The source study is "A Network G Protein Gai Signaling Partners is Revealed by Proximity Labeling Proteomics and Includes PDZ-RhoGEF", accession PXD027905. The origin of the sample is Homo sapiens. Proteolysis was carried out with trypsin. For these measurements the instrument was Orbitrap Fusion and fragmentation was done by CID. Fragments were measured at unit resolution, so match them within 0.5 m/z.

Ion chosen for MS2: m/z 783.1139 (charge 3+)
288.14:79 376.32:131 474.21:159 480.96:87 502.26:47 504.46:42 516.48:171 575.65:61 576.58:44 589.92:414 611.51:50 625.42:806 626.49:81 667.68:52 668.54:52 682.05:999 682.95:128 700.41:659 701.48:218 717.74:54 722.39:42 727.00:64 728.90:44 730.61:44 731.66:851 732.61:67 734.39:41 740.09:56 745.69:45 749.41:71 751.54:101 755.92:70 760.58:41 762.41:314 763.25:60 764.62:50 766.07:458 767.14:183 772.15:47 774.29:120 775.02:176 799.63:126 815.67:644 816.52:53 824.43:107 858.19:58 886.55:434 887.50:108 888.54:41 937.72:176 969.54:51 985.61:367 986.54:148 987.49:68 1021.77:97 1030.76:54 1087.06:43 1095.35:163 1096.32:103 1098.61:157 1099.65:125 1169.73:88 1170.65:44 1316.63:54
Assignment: (+229.16)-EDK(+229.16)EAFAIVSVPVSEIR, highly likely / (+229.16)-EDK(+229.16)EAFAIVSVPLSEVR, less likely
Another sequence also explains some of the peaks.
Calculated mass: 2346.3201 Da
Intensity explained: 75%
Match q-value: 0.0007
Order not fixed by the main ion series: E1-D2, K3-E4, P12-E15
Interpreted peaks, taking the likeliest candidate: 288.14 = y2 | 474.21 = b2 | 480.96 = b4++ | 516.48 = b5++ | 589.92 = b6++ | 625.42 = b7++ or y15+++ | 682.05 = b8++ | 700.41 = y6 | 701.48 = y6 isotope | 722.39 = b9-H2O++ | 731.66 = b9++ | 766.07 = b10-H2O++ | 775.02 = b10++ | 799.63 = y7 | 815.67 = b11-H2O++ | 824.43 = b11++ | 886.55 = y8 | 887.50 = y8 isotope | 937.72 = y15++ | 985.61 = y9 | 986.54 = y9 isotope | 1021.77 = b15-H2O++ | 1030.76 = b15++ | 1087.06 = b16++ | 1098.61 = y10 | 1099.65 = y10 isotope | 1169.73 = y11 | 1170.65 = y11 isotope | 1316.63 = y12